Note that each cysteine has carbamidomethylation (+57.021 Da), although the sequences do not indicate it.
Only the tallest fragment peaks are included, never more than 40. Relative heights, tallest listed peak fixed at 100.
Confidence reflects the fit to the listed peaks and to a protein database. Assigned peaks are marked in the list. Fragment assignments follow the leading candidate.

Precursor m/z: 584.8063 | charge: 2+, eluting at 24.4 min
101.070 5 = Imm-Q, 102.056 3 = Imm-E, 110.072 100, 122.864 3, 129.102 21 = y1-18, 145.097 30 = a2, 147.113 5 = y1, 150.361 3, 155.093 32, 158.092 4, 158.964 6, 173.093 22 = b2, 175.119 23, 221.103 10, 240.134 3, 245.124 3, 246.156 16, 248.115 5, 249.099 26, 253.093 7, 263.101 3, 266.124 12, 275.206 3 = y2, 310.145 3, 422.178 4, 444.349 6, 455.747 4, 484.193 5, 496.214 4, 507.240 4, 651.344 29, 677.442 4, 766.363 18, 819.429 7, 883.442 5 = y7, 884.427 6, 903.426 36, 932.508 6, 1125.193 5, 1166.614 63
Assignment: TAIGEM[+15.9949]QFKK
Match probability: 0.90
Molecular formula: C51H85N13O16S
Error: +1.9 ppm
Share of listed intensity explained: 17%
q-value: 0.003
Measured neutral mass: 1167.598 Da
Residues whose order the peaks leave open: T1-A2, G4-F8

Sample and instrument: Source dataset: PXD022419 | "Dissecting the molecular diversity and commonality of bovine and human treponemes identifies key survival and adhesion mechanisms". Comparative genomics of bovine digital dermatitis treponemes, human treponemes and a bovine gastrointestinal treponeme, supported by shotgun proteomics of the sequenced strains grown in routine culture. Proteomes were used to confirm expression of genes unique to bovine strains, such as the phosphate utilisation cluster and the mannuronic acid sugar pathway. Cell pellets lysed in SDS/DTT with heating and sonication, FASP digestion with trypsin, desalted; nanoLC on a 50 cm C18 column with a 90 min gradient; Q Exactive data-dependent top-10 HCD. Digestion: trypsin. What were the spectra measured on? Q Exactive.